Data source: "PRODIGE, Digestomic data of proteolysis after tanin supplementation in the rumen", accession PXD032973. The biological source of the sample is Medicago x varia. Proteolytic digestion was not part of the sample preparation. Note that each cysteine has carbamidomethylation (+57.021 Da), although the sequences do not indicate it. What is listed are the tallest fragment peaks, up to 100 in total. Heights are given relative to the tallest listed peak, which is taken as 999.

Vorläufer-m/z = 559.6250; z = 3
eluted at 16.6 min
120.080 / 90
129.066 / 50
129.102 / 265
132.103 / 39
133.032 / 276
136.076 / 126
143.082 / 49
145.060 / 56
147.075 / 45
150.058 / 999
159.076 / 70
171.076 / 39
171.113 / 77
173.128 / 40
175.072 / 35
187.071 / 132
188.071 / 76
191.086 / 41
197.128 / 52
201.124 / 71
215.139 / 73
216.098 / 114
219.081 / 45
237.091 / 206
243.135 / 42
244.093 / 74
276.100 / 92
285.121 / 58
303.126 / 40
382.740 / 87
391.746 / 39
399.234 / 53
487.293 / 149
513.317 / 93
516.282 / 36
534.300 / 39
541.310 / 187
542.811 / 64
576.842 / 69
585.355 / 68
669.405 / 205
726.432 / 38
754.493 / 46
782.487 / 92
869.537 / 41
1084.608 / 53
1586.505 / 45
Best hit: LERAAKLSSQLGEGSM
Confidence: 0.99
Modified residues: none; Elemental formula: C69H121N21O25S; Calculated mass: 1675.8563 Da; Mass error: -1.9 ppm; Matched intensity: 67%; Cleavages seen: 8 of 15; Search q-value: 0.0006; Neutral mass: 1675.853 Da
Assignments: int. AA at 143.082, int. GS at 145.060, int. SS-CO at 147.075, y1 at 150.058, int. GE-CO at 159.076, int. LG at 171.113, int. LS-CO at 173.128, int. SS at 175.072, int. GE at 187.071, int. LS at 201.124, a2 at 215.139, int. SQ at 216.098, y2-H2O at 219.081, y2 at 237.091, b2 at 243.135, int. GEG at 244.093, y3-H2O at 276.100, b7-H2O++ at 382.740, b7++ at 391.746, b3 at 399.234, a5 at 513.317, b10-NH3++ at 534.300, b5 at 541.310, b10++ at 542.811, b6 at 669.405, a7 at 754.493, b7 at 782.487, b10 at 1084.608